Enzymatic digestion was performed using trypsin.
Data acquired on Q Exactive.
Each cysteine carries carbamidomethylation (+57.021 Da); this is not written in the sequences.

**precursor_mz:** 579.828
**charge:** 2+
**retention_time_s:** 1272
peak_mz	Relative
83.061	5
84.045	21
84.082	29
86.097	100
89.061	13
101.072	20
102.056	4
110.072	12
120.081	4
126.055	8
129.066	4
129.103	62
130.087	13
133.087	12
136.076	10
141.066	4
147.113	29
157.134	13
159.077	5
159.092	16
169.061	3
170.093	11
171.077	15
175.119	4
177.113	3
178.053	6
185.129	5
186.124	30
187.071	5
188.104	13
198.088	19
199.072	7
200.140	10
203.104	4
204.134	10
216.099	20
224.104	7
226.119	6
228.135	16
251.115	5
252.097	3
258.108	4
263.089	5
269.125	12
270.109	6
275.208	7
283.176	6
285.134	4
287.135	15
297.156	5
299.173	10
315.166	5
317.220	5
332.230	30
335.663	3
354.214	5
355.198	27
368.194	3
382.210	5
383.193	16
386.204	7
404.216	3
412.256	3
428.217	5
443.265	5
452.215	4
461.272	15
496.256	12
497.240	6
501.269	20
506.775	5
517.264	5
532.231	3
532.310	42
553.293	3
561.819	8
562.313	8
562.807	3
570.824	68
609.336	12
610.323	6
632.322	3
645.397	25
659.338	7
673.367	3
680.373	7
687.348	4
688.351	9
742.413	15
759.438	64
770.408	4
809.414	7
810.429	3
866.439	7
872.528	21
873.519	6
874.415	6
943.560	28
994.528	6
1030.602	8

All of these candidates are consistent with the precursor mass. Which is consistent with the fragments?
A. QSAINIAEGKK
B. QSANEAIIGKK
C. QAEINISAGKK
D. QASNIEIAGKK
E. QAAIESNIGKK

A
Matched b and y ions by option: 13 for A, 9 for B, 5 for C, 8 for D and 5 for E.

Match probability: 99%
Peak assignments: [(84.045, "E-H2O immonium"), (84.082, "K-NH3 immonium"), (86.097, "L/I immonium"), (101.072, "a1"), (102.056, "E immonium"), (129.103, "y1-H2O"), (130.087, "y1-NH3"), (141.066, "int SA-H2O"), (147.113, "y1"), (157.134, "int AI-CO"), (159.077, "int SA"), (169.061, "int EG-H2O"), (185.129, "int AI"), (186.124, "int GK"), (187.071, "int EG"), (188.104, "a2"), (198.088, "b2-H2O"), (199.072, "b2-NH3"), (200.140, "int IN-CO"), (216.099, "b2"), (228.135, "int IN"), (258.108, "int AEG"), (269.125, "b3-H2O"), (270.109, "b3-NH3"), (275.208, "y2"), (287.135, "b3"), (297.156, "int EGK-H2O"), (299.173, "int AIN"), (315.166, "int EGK"), (332.230, "y3"), (382.210, "b4-H2O"), (383.193, "b4-NH3"), (386.204, "int SAIN"), (412.256, "int AINI"), (428.217, "int NIAE"), (443.265, "y4-H2O"), (461.272, "y4"), (496.256, "b5-H2O"), (497.240, "b5-NH3"), (506.775, "b10 2+"), (532.310, "y5"), (570.824, "p-H2O 2+"), (609.336, "b6-H2O"), (610.323, "b6-NH3"), (645.397, "y6"), (680.373, "b7-H2O"), (742.413, "y7-NH3"), (759.438, "y7"), (809.414, "b8-H2O"), (866.439, "b9-H2O"), (872.528, "y8"), (943.560, "y9"), (994.528, "b10-H2O"), (1030.602, "y10")]